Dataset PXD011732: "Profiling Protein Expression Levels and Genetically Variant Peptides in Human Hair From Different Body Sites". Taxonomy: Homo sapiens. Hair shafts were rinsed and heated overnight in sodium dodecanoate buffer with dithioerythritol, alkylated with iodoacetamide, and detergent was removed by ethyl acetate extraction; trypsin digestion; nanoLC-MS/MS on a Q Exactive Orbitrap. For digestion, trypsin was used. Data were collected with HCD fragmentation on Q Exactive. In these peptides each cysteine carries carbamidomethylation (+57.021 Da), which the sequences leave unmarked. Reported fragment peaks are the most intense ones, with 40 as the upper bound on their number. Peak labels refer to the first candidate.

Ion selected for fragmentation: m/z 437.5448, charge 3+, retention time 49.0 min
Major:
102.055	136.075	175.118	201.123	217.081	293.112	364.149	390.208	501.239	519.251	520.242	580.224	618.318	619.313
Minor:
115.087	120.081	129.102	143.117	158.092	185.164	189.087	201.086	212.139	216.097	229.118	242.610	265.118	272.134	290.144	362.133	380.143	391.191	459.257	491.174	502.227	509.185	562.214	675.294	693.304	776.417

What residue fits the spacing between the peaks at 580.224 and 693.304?
They sit 113.080 apart, and that matches leucine or isoleucine (L/I) (residue mass 113.084).

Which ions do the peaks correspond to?
immonium E at 102.055, immonium Y at 136.075, y1-NH3 at 158.092, y1 at 175.118, a2 at 189.087, int. EA at 201.086, int. VE-CO at 201.123, int. TN at 216.097, b2 at 217.081, int. VE at 229.118, int. Q[+0.9840]Y-CO at 265.118, y2-NH3 at 272.134, int. Q[+0.9840]Y at 293.112, b3-H2O at 362.133, int. YEA at 364.149, b3 at 380.143, y3 at 390.208, b4-H2O at 491.174, y4-H2O at 501.239, y4-NH3 at 502.227, b4 at 509.185, y4 at 519.251, b5-H2O at 562.214, b5 at 580.224, y5 at 618.318, b6-H2O at 675.294, b6 at 693.304

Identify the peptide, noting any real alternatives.
SQ[+0.9840]YEALVETNR [0.98]

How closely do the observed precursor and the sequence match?
The error is -1.9 ppm relative to the theoretical m/z of 437.5456.